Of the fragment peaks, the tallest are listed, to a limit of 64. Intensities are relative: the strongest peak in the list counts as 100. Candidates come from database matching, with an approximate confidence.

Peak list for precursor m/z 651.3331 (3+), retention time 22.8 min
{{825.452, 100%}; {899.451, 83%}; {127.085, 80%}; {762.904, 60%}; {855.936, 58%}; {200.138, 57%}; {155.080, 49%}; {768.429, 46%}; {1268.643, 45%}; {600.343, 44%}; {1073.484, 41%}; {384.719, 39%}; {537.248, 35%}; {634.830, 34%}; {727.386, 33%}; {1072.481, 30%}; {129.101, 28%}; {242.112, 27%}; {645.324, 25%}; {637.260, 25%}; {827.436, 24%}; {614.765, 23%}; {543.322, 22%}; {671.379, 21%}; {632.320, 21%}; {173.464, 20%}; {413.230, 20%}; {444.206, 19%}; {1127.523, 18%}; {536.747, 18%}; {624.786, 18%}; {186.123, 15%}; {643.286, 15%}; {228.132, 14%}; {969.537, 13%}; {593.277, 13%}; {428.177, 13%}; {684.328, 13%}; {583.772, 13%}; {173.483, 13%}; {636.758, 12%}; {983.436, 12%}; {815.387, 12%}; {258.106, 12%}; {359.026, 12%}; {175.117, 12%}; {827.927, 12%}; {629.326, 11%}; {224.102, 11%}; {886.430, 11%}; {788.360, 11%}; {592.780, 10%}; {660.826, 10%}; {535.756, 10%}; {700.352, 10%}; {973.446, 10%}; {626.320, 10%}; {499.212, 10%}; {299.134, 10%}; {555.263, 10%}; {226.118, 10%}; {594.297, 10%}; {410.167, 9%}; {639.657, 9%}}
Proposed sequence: no reliable match

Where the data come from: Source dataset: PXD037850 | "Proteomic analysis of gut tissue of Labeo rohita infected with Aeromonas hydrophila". Sample origin: Labeo rohita. The protease here was trypsin. Spectra were recorded on Orbitrap Fusion using HCD fragmentation.